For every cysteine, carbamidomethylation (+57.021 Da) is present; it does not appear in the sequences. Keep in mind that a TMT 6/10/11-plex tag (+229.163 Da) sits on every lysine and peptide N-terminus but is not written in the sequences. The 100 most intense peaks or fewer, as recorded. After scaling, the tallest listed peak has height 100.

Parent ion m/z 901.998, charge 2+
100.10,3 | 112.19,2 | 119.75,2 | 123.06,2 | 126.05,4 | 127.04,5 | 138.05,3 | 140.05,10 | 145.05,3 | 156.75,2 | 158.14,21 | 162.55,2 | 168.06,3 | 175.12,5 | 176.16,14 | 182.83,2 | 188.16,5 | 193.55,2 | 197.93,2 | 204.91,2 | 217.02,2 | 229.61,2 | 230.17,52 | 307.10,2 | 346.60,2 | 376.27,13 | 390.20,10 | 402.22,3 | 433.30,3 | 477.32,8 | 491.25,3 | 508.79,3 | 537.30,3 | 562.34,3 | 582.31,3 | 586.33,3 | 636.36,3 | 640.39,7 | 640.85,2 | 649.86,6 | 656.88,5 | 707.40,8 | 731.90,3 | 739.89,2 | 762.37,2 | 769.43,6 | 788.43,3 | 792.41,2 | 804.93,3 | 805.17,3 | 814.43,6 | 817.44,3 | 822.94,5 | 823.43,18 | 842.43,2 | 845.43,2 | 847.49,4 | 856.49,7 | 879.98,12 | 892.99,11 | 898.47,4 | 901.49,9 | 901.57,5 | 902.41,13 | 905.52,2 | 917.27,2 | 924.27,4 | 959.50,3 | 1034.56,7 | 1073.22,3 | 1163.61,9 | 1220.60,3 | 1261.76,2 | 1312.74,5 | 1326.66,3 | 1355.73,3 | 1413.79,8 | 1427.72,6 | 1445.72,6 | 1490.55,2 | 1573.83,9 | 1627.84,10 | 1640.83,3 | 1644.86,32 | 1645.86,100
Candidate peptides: {"CTGKEEYTK": "99%"}
Mods: only the fixed ones; Molecular formula: C70[13C]12H134N15[15N]3O24S; Monoisotopic mass: 1801.9853 Da; Backbone bonds with an ion: 7 of 8; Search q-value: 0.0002; Measured neutral mass: 1801.981 Da; Order not shown by the fragments: G3-K4
Peaks accounted for: y1 376.27, y2 477.32, y3 640.39, y4 769.43, y5 898.47, y7 1312.74, y7 2+ 656.88, y8 1413.79, y8 2+ 707.40, b1 390.20, b2 491.25, b4 905.52, b5 1034.56, b6 1163.61, b6 2+ 582.31, b8 1427.72, precursor-H2O 2+ 892.99, intact tag 230.17

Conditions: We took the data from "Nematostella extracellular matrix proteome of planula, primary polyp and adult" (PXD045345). Species: Nematostella vectensis. Conditions of this sample: material: decellularized mesoglea (extracellular matrix). Proteins were cut into peptides with trypsin. Instrument | Q Exactive.